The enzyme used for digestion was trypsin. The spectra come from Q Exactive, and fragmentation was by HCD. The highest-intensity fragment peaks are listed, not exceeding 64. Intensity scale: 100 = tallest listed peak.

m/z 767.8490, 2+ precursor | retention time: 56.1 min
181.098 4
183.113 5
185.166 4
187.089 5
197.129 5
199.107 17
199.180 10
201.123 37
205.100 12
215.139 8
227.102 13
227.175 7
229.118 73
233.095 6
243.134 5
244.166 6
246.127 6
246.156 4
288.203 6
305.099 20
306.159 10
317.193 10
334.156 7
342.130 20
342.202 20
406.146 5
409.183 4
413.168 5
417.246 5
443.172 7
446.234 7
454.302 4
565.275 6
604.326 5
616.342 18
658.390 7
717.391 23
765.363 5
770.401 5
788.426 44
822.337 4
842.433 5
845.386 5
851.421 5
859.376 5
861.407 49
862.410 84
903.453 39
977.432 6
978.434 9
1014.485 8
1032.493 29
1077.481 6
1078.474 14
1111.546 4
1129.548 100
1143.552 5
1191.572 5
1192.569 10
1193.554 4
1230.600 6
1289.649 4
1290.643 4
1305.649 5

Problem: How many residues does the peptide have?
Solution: The peptide has 14 residues.

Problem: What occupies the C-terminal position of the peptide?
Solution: Arginine [R].

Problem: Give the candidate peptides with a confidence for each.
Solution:
* (ac)-MMTPEDATGLEAAR, probability 99%

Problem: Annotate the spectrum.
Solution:
- y(2) +AR, 246.156
- y(3) +A, 317.193
- y(4) +E, 446.234
- y(6) +GL, 616.342
- y(7) +T, 717.391
- y(8) +A, 788.426
- y(9) +D, 903.453
- y(10) +E, 1032.493
- y(11) +P, 1129.548
- y(11)^2+, 565.275
- y(12) +T, 1230.600
- b(2) +(ac)-MM, 305.099
- b(3) +T, 406.146
- y(10)-H2O, 1014.485
- y(11)-H2O, 1111.546
- int PED, 342.130
- int PEDA, 413.168

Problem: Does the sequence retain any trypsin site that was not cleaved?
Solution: None present.

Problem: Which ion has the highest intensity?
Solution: The peak at m/z 1129.548 comes from y(11), that is, the last 11 residues (PEDATGLEAAR), charge 1+.